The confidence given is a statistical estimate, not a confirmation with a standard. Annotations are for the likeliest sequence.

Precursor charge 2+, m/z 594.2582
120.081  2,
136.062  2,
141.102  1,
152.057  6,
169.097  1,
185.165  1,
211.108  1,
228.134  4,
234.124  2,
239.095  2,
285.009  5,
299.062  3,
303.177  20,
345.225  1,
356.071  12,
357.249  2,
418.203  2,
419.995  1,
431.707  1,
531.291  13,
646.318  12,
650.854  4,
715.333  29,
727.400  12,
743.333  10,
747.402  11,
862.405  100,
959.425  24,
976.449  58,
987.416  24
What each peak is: 303.177 -> y2+, 418.203 -> y3+, 531.291 -> y4+, 646.318 -> y5+, 228.134 -> b2+, 715.333 -> y6-H3PO4+, 862.405 -> y7-H3PO4+, 431.707 -> y7-H3PO4++, 976.449 -> y8-H3PO4+, 211.108 -> b2-NH3+, 120.081 -> imm. F
Likeliest peptide: INFS[Phospho]DLDQR - confident, 99%
Modified residues: phosphorylation on S4; Molecular formula: C47H75N14O20P; Monoisotopic mass: 1186.5020 Da; Mass error: -0.1 ppm; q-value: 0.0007; Organism: Mus musculus; Stretches of unproven order: I1-N2, F3-S4, Q8-R9

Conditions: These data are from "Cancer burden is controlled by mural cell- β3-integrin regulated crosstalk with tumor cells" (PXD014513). Sample: Mus musculus. Sample details: extract: TiO2 phosphopeptide enrichment. Digestion: trypsin. Spectra were acquired on Q Exactive Plus.